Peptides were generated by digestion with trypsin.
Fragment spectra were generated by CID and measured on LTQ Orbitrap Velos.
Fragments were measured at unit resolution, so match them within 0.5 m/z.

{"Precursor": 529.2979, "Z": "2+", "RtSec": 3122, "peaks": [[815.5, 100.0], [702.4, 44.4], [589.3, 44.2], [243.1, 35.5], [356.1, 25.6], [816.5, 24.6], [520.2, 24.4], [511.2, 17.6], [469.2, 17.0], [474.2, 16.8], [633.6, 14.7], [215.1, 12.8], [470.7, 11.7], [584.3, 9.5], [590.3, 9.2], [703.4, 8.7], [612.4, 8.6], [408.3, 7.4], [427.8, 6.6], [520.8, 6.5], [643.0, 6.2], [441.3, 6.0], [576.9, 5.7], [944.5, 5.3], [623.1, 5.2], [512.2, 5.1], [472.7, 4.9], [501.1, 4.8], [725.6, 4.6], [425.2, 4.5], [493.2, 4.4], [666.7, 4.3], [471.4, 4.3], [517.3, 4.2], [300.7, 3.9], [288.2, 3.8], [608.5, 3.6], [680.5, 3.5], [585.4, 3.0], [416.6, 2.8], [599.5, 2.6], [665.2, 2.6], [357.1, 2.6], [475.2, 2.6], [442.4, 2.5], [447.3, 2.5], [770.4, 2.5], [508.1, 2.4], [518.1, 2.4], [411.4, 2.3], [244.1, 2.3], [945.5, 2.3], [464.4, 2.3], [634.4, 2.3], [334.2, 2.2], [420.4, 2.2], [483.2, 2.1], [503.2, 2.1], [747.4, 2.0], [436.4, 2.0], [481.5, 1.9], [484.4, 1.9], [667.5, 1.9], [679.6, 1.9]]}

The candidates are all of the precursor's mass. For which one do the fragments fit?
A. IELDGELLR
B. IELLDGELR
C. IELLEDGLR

B fits best.

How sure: very high
Fragment ions: a2 215.1, b2 243.1, y2 288.2, b3 356.1, b3 iso1 357.1, a4 441.3, b4 469.2, y8^2+ 472.7, y4 474.2, y4 iso1 475.2, precursor-18^2+ 520.2, b5 584.3, b5 iso1 585.4, y5 589.3, y5 iso1 590.3, y6 702.4, y6 iso1 703.4, b7 770.4, y7 815.5, y7 iso1 816.5, y8 944.5, y8 iso1 945.5